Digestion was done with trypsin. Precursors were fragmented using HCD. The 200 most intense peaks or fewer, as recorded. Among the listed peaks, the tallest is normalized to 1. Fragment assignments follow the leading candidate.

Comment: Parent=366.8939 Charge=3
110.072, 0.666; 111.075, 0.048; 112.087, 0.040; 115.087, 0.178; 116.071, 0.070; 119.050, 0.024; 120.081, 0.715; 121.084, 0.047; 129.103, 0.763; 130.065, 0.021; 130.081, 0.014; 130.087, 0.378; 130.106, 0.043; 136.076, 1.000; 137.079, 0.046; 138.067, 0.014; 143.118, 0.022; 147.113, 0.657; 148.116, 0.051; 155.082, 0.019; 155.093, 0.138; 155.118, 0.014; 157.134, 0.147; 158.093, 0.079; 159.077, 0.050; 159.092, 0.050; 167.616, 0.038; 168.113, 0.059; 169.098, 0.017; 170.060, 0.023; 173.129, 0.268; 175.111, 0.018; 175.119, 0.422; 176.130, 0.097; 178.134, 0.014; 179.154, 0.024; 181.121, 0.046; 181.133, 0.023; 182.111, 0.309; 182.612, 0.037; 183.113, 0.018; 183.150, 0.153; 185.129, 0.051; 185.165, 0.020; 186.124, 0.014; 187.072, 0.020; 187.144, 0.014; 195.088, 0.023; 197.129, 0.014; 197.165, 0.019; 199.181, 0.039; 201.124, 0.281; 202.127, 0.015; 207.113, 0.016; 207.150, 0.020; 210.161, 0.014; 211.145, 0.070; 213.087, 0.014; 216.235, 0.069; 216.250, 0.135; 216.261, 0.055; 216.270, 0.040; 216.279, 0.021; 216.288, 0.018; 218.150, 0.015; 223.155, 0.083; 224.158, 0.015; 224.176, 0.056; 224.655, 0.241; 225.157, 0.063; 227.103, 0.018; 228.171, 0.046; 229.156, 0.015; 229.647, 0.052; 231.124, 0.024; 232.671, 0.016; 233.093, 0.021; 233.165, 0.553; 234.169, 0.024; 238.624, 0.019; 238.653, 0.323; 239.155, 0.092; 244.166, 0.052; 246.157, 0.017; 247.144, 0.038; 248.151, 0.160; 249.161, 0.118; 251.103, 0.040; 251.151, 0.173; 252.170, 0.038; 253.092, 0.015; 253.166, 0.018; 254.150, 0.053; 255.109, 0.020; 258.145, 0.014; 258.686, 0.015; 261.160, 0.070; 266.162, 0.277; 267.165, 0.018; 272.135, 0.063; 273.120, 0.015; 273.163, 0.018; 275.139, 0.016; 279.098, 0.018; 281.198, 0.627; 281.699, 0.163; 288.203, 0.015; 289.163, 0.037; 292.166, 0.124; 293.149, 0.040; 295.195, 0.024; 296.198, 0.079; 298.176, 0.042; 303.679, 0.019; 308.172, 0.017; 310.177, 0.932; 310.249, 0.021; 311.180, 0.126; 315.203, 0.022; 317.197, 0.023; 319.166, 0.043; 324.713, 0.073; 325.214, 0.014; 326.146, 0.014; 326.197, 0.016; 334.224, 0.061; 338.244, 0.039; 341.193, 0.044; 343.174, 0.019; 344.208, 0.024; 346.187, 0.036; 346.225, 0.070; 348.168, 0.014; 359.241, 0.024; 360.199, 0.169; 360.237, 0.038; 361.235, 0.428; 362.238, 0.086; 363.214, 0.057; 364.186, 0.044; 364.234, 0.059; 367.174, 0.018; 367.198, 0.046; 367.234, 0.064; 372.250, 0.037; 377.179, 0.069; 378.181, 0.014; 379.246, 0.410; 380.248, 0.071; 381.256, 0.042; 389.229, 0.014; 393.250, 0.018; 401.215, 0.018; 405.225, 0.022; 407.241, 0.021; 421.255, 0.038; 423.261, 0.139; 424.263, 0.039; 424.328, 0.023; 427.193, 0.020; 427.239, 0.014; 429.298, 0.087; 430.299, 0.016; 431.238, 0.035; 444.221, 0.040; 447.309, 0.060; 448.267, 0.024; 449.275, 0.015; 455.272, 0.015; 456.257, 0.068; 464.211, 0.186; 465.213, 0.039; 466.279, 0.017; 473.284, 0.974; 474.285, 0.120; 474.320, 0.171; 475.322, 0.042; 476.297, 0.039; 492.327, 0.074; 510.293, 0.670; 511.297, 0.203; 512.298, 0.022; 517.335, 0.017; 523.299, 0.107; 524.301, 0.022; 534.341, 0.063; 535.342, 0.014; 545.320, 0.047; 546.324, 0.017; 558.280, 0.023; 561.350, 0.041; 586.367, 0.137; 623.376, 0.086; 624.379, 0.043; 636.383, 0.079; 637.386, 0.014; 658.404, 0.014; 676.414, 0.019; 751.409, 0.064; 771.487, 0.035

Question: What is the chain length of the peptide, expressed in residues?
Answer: A total of 9 residues.

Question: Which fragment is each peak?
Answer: 147.113 = y(1), 310.177 = y(2), 423.261 = y(3), 510.293 = y(4), 623.376 = y(5), 266.162 = b(2), 379.246 = b(3), 476.297 = b(4), 238.653 = b(4)^2, 295.195 = b(5)^2, 676.414 = b(6), 129.103 = y(1)-18, 130.087 = y(1)-17, 292.166 = y(2)-18, 293.149 = y(2)-17, 303.679 = y(5)-17^2, 248.151 = b(2)-18, 361.235 = b(3)-18, 181.121 = b(3)-18^2, 229.647 = b(4)-18^2, 658.404 = b(6)-18, 771.487 = b(7)-18, 298.176 = int. PLS, 364.186 = int. SLY, 110.072 = imm(H), 136.076 = imm(Y), 111.075 = imm(H) 13C, 137.079 = imm(Y) 13C, 148.116 = y(1) 13C, 239.155 = b(4)^2 13C, 267.165 = b(2) 13C, 311.180 = y(2) 13C, 362.238 = b(3)-18 13C, 380.248 = b(3) 13C, 424.263 = y(3) 13C, 511.297 = y(4) 13C, 512.298 = y(4) 13C2, 624.379 = y(5) 13C

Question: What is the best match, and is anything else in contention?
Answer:
1. HKLPLSLYK, probability 99%
Apparently also in the isolation window: HLLIGVSSDR (3+, m/z 366.21): 175.119 = y(1), 251.151 = b(2), 364.234 = b(3), 377.179 = y(3), 464.211 = y(4), 534.341 = b(5)